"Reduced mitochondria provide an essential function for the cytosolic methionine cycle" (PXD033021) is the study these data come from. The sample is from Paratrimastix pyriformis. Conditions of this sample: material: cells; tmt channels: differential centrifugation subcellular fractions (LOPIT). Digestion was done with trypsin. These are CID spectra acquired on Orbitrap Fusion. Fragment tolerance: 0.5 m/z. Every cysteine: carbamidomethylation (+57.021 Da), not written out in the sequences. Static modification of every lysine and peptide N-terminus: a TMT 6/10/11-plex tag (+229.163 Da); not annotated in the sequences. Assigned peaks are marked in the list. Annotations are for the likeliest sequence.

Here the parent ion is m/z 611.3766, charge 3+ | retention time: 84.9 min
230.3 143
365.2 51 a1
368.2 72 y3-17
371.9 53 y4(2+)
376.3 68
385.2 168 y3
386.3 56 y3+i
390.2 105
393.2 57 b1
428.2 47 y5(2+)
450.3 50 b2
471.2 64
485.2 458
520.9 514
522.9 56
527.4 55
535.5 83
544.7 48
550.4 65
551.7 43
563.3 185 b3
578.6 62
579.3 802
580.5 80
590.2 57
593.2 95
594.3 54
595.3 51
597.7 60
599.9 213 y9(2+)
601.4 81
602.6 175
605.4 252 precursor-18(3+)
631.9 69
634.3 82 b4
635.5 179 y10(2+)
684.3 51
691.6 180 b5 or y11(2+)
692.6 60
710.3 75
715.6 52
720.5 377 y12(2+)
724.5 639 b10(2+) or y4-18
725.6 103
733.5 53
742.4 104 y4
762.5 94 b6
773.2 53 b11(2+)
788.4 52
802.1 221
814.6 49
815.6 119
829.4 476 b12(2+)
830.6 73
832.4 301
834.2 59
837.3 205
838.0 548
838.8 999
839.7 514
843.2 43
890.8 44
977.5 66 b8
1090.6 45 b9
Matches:
1. YGLAGASQIKPIR (confidence 0.99)
PTMs: only the fixed ones; Elemental formula: C78[13C]8H144N20[15N]2O21; Precursor error: -0.3 ppm; Share of listed intensity explained: 34%; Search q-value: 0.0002; Source protein: ABC transporter F family member 1 (PAPYR_3329, A0ABQ8UQK7); Organism: Paratrimastix pyriformis